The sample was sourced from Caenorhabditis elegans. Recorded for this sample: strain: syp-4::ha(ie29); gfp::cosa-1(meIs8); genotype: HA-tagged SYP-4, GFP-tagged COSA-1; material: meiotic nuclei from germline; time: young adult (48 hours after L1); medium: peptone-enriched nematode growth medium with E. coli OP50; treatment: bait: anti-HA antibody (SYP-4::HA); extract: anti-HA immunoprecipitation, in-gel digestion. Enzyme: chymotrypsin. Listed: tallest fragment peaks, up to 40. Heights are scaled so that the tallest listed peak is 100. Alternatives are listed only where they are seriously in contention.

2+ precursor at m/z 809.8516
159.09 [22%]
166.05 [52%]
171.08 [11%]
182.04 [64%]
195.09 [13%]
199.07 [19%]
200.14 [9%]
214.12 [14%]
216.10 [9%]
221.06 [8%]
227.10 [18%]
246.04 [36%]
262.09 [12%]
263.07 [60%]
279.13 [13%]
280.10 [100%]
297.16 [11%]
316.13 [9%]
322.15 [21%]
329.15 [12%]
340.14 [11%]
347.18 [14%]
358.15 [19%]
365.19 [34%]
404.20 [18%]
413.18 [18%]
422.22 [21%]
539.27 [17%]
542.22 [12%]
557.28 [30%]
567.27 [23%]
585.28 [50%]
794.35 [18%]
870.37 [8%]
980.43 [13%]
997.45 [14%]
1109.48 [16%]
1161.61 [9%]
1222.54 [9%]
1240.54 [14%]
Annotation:
* 166.05 = y1 +M[Oxidation]
* 280.10 = y2 +N
* 365.19 = b3 +QVH
* 422.22 = b4 +G
* 585.28 = b5 +Y
* 997.45 = b8 +PEW
* 1240.54 = b11 +EGG
* 216.10 = y2-64
* 262.09 = y2-18
* 263.07 = y2-17
* 347.18 = b3-18
* 404.20 = b4-18
* 567.27 = b5-18
* 794.35 = b7-17
* 980.43 = b8-17
* 1109.48 = b9-17
* 1222.54 = b11-18
* 200.14 = a2
* 557.28 = a5
* 195.09 = internal HG
* 214.12 = internal VN
* 227.10 = internal PE
* 316.13 = internal EW
* 358.15 = internal HGY
* 413.18 = internal PEW
* 542.22 = internal PEWE
* 159.09 = imm. W
Peptide: QVHGYPEWEGGVNM[Oxidation] 99%
Modified residues: oxidation on M14
Chemical formula: C71H99N19O23S
Mass error: +0.3 ppm
Backbone bonds with an ion: 7 of 13
Organism: Caenorhabditis elegans
Specificity: one end was not made by the enzyme
Order taken from the database: Q1-H3, P6-W8, E9-G11